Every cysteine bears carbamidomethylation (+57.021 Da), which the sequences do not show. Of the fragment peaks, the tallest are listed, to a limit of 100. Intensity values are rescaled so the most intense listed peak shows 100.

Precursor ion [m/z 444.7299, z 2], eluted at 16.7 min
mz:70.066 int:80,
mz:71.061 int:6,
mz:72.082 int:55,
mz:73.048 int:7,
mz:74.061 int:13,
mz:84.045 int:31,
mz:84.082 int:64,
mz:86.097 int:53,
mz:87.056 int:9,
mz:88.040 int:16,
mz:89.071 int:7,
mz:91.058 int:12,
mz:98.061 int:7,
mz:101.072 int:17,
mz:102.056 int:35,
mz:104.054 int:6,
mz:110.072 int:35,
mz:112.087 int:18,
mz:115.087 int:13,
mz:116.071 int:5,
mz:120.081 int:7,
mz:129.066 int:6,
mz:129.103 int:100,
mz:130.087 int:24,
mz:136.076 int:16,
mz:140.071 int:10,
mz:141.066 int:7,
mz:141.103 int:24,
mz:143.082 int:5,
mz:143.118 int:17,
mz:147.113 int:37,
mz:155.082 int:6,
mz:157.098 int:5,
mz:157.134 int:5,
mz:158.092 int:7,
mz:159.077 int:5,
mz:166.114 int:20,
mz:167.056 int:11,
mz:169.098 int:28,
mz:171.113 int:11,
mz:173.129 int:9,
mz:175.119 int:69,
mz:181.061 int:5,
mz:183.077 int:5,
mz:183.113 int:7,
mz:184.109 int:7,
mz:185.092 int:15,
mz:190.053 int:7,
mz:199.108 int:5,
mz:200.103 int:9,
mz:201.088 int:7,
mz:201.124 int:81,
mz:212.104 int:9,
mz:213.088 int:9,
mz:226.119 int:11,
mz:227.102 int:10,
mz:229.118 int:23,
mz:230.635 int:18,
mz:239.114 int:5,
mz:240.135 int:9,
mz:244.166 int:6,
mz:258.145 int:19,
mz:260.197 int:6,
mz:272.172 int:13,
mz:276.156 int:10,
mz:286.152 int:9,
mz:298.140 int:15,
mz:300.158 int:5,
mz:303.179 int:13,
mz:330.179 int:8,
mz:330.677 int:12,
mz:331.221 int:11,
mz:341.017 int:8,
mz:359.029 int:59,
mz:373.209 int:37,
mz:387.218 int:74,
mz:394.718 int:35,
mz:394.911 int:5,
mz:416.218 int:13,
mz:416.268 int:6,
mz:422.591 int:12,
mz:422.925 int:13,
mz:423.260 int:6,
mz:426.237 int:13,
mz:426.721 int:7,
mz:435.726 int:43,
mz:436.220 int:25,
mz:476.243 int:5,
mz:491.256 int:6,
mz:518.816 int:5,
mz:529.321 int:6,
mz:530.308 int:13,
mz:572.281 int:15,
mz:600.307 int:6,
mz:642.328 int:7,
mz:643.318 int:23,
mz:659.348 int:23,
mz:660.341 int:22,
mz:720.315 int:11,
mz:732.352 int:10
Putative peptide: QTENLQR - 0.90
Modified residues: none; Elemental formula: C35H61N13O14; Precursor mass error: -1.0 ppm; Intensity explained: 23%; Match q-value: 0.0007; Observed mass: 887.445 Da
Fragment ions: y1+ (175.119), immonium L/I (86.097), parent-H2O++ (435.726), immonium E (102.056), immonium E-H2O (84.045), parent-NH3++ (436.220), y5+ (659.348), immonium R-NH3 (112.087), a1+ (101.072), y2+ (303.179), immonium T (74.061), y4+ (530.308), b2-NH3+ (213.088), immonium N (87.056), y2-NH3+ (286.152), b2-H2O+ (212.104), y5++ (330.179), y5-NH3+ (642.328), y1-NH3+ (158.092), y3+ (416.268)

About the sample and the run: Origin (species): Mus musculus. Experimental condition: material: whole brain; genotype: wild type (Grb2 fl/fl control). Proteins were cut into peptides with trypsin. Instrument: Q Exactive Plus, HCD.